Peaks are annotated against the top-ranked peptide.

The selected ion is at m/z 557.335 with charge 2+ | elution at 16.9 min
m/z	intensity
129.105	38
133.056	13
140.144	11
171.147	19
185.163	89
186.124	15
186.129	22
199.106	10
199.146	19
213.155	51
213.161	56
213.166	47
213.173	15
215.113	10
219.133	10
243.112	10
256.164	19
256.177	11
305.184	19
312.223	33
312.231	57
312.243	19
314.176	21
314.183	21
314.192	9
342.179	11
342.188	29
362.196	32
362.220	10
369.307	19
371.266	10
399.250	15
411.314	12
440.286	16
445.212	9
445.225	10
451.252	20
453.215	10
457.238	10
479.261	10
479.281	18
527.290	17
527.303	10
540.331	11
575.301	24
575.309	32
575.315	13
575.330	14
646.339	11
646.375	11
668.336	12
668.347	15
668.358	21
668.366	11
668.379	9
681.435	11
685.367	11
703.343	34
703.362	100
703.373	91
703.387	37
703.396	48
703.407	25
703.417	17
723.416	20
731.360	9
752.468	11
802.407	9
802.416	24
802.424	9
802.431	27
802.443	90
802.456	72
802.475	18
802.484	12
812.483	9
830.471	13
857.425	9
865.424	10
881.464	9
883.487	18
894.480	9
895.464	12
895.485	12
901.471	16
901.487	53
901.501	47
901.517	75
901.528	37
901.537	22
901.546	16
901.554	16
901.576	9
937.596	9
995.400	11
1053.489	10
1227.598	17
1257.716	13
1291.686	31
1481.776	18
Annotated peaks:
305.184  y3
575.315  y7
646.339  y8
703.373  y9
802.443  y10
901.517  y11
451.252  y11^2
213.161  b2
312.231  b3
752.468  b9
937.596  b11
685.367  y9-18
883.487  y11-18
185.163  a2
256.164  internal VVG
Hits:
* LVVVGAGGVGKSA (confident)
PTMs: none
Chemical formula: C49H88N14O15
Calculated mass: 1112.6554 Da
Bonds covered: 8 of 12
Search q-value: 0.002
Measured neutral mass: 1112.655 Da
Residues whose order the peaks leave open: L1-V2, G7-V9, S12-A13

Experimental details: The specimen is from Homo sapiens. Recorded for this sample: run type: fraction series; strain: IHW09043; material: HLA-homozygous B lymphoblastoid cells; medium: RPMI with 15% fetal bovine serum and sodium pyruvate; extract: HLA-DQ-bound peptides (SPVL3 antibody affinity eluate); fraction: RP-HPLC fraction 18. No protease was used to prepare these peptides. Measured on TripleTOF 5600.